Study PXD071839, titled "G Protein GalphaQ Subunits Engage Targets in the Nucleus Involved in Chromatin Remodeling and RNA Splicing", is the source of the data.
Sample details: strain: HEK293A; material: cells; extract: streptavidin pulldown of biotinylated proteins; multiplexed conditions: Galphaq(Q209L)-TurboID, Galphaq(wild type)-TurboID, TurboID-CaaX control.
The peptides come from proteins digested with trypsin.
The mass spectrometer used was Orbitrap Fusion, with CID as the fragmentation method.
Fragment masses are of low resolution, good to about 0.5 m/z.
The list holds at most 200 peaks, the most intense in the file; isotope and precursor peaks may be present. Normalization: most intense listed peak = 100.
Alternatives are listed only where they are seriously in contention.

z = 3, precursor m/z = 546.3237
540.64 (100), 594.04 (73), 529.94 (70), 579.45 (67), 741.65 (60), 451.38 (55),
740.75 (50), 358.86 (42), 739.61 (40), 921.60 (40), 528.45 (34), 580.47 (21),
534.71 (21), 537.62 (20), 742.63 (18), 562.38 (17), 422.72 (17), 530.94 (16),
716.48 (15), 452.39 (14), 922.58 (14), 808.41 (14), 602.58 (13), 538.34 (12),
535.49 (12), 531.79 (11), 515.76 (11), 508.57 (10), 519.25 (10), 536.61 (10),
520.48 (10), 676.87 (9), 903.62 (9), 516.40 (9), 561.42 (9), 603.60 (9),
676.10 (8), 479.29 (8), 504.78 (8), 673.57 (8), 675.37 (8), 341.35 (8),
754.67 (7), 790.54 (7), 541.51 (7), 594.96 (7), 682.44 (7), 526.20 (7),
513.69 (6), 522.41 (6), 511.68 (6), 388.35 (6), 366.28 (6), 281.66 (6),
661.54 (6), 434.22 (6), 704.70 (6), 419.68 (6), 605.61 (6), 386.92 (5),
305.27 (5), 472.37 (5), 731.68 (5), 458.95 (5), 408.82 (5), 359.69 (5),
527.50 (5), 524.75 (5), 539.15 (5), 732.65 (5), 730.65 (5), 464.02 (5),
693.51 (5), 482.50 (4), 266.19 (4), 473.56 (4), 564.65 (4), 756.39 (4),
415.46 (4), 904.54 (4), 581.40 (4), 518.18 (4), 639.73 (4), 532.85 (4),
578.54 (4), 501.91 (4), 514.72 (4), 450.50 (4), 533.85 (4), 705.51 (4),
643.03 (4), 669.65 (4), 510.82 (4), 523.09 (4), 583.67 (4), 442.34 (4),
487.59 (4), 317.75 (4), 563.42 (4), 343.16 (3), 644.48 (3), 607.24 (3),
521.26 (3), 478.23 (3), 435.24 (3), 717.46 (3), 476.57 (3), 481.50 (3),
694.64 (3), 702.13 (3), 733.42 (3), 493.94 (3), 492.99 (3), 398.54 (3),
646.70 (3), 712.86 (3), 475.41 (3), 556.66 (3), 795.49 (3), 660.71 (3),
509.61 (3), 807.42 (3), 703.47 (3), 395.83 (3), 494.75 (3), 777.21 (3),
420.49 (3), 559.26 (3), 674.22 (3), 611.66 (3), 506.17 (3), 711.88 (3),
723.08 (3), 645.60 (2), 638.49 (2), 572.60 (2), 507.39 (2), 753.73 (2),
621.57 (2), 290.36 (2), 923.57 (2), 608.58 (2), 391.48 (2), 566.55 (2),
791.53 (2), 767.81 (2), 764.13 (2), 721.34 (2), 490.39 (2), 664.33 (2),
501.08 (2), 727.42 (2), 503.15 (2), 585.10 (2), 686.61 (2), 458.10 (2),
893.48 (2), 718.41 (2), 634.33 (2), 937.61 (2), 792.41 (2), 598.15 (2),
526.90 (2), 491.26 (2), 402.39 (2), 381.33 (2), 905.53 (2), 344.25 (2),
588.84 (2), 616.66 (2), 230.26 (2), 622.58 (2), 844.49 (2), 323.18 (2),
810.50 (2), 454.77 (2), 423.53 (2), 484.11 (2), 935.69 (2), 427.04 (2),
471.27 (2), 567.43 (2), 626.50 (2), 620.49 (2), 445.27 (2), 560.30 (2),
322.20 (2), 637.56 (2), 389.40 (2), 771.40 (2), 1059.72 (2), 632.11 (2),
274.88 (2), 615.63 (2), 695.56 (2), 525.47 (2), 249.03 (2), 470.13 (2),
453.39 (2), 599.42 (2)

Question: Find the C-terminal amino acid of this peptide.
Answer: K, lysine.

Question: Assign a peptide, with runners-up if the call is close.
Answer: (+304.21)-ELSSSLHQK(+304.21)
ID confidence: firm

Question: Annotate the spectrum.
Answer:
* 540.64 = parent-H2O(3+)
* 594.04 = b8(2+)
* 529.94 = b7(2+)
* 579.45 = y2
* 451.38 = y1
* 358.86 = y3(2+)
* 921.60 = b6
* 580.47 = y2 iso1
* 562.38 = y2-NH3
* 716.48 = y3
* 452.39 = y1 iso1
* 922.58 = b6 iso1
* 808.41 = b5
* 602.58 = y8(2+)
* 561.42 = y2-H2O
* 563.42 = y2-NH3 iso1
* 717.46 = y3 iso1

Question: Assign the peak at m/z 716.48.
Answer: m/z 716.48 is due to y3, that is, the last 3 residues (HQK), charge 1+.

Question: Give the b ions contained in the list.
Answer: b5, b6, b7 and b8.

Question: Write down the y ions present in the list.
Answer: y1, y2, y3 and y8.